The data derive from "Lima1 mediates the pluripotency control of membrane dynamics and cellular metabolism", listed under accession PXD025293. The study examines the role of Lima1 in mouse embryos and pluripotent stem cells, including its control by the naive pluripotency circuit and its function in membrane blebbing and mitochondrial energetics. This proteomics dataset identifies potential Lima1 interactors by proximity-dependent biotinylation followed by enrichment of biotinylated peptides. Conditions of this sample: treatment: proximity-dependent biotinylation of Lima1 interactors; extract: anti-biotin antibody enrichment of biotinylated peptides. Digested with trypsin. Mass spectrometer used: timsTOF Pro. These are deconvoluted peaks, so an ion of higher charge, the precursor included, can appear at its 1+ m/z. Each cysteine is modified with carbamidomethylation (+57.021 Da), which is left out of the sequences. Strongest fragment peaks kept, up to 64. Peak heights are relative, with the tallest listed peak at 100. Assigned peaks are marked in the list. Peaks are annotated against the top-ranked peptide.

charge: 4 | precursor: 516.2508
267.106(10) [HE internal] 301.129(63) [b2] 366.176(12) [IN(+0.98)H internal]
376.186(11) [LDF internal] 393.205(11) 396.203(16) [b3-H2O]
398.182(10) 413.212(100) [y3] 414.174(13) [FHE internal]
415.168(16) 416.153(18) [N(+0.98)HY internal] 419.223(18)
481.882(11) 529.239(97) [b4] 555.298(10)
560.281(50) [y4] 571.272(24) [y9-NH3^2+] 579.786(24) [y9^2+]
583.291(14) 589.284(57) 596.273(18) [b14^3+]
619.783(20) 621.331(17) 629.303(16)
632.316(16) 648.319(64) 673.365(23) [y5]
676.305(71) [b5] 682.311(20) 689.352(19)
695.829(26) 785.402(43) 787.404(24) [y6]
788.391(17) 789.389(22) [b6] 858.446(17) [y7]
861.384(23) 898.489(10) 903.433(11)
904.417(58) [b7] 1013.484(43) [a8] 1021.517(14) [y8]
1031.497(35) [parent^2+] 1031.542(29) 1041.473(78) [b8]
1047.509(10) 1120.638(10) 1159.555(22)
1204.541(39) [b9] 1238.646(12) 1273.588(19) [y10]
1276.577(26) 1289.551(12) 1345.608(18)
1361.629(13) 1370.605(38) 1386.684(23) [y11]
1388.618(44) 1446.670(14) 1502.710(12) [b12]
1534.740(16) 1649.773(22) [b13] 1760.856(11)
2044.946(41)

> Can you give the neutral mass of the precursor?
In daltons, 2060.974, from (m/z − 1.00728) × 4.

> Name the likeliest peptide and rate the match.
HYLDFIN(+0.98)HYANLFHEK 0.99